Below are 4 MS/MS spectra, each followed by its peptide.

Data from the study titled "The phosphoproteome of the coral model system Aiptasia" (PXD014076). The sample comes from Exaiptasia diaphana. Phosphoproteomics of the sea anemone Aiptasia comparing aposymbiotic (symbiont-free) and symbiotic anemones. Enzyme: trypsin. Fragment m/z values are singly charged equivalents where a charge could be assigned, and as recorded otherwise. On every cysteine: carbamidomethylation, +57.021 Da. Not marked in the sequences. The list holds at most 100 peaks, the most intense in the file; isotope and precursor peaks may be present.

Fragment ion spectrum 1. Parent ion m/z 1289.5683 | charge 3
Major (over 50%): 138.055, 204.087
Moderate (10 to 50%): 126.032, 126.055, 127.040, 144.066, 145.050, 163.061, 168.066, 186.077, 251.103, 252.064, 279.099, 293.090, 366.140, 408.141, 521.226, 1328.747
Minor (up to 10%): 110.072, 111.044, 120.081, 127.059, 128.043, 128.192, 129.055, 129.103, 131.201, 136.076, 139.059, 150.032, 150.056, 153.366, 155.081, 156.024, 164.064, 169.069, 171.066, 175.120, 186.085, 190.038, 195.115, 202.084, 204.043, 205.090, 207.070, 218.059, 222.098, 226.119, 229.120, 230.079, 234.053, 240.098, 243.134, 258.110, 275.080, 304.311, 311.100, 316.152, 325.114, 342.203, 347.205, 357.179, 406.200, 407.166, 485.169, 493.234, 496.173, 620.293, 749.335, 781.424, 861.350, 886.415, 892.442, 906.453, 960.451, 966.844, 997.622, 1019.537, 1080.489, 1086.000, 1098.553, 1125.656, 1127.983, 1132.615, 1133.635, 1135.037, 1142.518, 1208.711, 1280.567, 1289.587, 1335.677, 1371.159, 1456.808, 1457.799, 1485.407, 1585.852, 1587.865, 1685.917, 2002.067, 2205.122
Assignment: DYEIVEQPVLLEN[+1864.6342]LTAR [0.90]
Matched intensity: 56%
What each peak is:
| m/z | ion |
|---|---|
| 136.076 | immonium Y |
| 138.055 | ox HexNAc fragment |
| 139.059 | ox HexNAc fragment 13C |
| 144.066 | ox HexNAc fragment |
| 168.066 | ox HexNAc-2H2O |
| 169.069 | ox HexNAc-2H2O 13C |
| 175.120 | y1 |
| 186.077 | ox HexNAc-H2O |
| 204.087 | ox HexNAc |
| 205.090 | ox HexNAc 13C |
| 226.119 | int. QP |
| 229.120 | int. VE |
| 240.098 | int. EQ-H2O |
| 243.134 | int. EI |
| 251.103 | a2 |
| 258.110 | int. EQ |
| 279.099 | b2 |
| 342.203 | int. EIV |
| 347.205 | y3 |
| 357.179 | int. VEQ |
| 366.140 | ox HexHexNAc |
| 406.200 | int. YEI |
| 408.141 | b3 |
| 493.234 | a4 |
| 521.226 | b4 |
| 620.293 | b5 |
| 749.335 | b6 |
| 1125.656 | y10 |
| 2002.067 | Y0 |
| 2205.122 | Y1 |

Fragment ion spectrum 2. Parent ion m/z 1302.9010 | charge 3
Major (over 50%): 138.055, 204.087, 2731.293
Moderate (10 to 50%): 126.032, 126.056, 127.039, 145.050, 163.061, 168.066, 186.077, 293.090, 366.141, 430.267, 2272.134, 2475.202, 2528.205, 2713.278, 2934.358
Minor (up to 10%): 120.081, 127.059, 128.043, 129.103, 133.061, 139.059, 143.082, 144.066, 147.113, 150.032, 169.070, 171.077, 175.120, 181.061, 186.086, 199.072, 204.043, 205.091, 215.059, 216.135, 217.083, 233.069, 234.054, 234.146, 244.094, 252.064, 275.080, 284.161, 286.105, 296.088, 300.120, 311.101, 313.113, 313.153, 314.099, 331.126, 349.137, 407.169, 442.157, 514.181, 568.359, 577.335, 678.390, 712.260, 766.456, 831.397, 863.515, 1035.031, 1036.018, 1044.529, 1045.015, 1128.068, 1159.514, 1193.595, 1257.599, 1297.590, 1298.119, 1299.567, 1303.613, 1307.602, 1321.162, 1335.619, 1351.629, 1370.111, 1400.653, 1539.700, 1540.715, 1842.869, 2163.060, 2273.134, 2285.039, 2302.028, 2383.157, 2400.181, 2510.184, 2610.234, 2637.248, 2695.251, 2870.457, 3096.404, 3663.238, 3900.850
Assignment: ESDQPSGAYIFRPN[+1378.4757]SSNTFPVSK [0.90]
Matched intensity: 57%
From protein: Alpha-mannosidase (A0A913Y150)
Location: 524-546
What each peak is:
| m/z | ion |
|---|---|
| 129.103 | y1-H2O |
| 138.055 | ox HexNAc fragment |
| 139.059 | ox HexNAc fragment 13C |
| 144.066 | ox HexNAc fragment |
| 168.066 | ox HexNAc-2H2O |
| 169.070 | ox HexNAc-2H2O 13C |
| 186.077 | ox HexNAc-H2O |
| 199.072 | b2-H2O |
| 204.087 | ox HexNAc |
| 205.091 | ox HexNAc 13C |
| 216.135 | y2-H2O |
| 217.083 | b2 |
| 234.146 | y2 |
| 244.094 | int. DQ |
| 284.161 | int. PVS |
| 313.113 | int. SDQ-H2O |
| 313.153 | int. QPS |
| 314.099 | b3-H2O |
| 331.126 | int. SDQ |
| 366.141 | ox HexHexNAc |
| 430.267 | y4 |
| 577.335 | y5 |
| 1351.629 | b12 |
| 2528.205 | Y0 |
| 2731.293 | Y1 |
| 2934.358 | Y2 |
| 3096.404 | Y3 |

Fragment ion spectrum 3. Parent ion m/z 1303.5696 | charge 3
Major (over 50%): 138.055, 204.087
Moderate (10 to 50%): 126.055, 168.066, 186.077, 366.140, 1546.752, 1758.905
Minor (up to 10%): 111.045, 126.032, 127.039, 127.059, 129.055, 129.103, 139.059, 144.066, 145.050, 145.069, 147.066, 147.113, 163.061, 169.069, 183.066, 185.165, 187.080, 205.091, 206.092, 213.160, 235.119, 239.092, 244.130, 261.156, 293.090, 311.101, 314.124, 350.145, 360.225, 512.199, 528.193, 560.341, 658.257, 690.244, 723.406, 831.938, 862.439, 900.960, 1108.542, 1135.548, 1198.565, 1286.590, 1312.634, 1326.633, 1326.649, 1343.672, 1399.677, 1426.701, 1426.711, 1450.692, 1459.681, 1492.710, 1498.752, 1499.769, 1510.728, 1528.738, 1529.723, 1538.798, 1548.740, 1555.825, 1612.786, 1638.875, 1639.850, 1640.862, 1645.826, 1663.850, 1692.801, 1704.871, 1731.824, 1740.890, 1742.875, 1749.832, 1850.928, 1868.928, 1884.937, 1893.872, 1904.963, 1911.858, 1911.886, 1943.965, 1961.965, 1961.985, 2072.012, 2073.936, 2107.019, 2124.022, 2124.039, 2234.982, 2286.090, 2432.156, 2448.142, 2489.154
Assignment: LVPHGNNTYSIVNK plus an N-glycan near 2353 Da; its composition is open [0.90]
What each peak is:
| m/z | ion |
|---|---|
| 129.103 | y1-H2O |
| 138.055 | ox HexNAc fragment |
| 139.059 | ox HexNAc fragment 13C |
| 144.066 | ox HexNAc fragment |
| 145.069 | ox HexNAc fragment 13C |
| 168.066 | ox HexNAc-2H2O |
| 169.069 | ox HexNAc-2H2O 13C |
| 185.165 | int. IV-CO |
| 186.077 | ox HexNAc-H2O |
| 187.080 | ox HexNAc-H2O 13C |
| 204.087 | ox HexNAc |
| 205.091 | ox HexNAc 13C |
| 206.092 | ox HexNAc 13C2 |
| 213.160 | int. IV |
| 235.119 | int. PH |
| 261.156 | y2 |
| 360.225 | y3 |
| 366.140 | ox HexHexNAc |
| 528.193 | ox Hex2HexNAc |
| 1343.672 | y12 |
| 1555.825 | Y0 |
| 1758.905 | Y1 |
| 1961.985 | Y2 |
| 2124.039 | Y3 |
| 2286.090 | Y4 |
| 2448.142 | Y5 |

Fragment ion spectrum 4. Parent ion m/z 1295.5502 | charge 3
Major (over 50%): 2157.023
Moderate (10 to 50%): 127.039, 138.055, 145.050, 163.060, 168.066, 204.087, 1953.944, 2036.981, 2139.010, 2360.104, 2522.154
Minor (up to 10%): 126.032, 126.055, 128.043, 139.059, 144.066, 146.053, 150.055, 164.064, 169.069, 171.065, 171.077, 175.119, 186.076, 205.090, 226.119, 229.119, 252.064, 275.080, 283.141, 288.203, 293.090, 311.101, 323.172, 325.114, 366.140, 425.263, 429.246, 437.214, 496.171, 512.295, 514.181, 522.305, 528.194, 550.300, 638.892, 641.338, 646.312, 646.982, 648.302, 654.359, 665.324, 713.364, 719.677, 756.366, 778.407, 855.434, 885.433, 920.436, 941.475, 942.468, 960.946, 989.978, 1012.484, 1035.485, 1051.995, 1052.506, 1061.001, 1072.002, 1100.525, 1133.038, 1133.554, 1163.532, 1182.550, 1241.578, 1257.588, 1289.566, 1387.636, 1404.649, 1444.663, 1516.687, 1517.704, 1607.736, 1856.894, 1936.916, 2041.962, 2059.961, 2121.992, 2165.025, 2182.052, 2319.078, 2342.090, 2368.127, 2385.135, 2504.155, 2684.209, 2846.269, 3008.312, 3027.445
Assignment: IDPPQNIYGN[+1702.5813]QSVDESHIR [0.90]
Matched intensity: 38%
From protein: Ferritin (A0A913XQE5)
Location: 36-54
What each peak is:
| m/z | ion |
|---|---|
| 138.055 | ox HexNAc fragment |
| 139.059 | ox HexNAc fragment 13C |
| 144.066 | ox HexNAc fragment |
| 168.066 | ox HexNAc-2H2O |
| 169.069 | ox HexNAc-2H2O 13C |
| 175.119 | y1 |
| 186.076 | ox HexNAc-H2O |
| 204.087 | ox HexNAc |
| 205.090 | ox HexNAc 13C |
| 323.172 | int. PPQ |
| 366.140 | ox HexHexNAc |
| 437.214 | int. PPQN |
| 512.295 | y4 |
| 550.300 | int. PPQNI |
| 641.338 | y5 |
| 713.364 | int. PPQNIY |
| 756.366 | y6 |
| 778.407 | b7 |
| 942.468 | y8 |
| 1052.506 | y9-H2O |
| 1241.578 | y11 |
| 1404.649 | y12 |
| 1856.894 | y16 |
| 1936.916 | y17-NH3 |
| 1953.944 | y17 |
| 2182.052 | Y0 |
| 2385.135 | Y1 |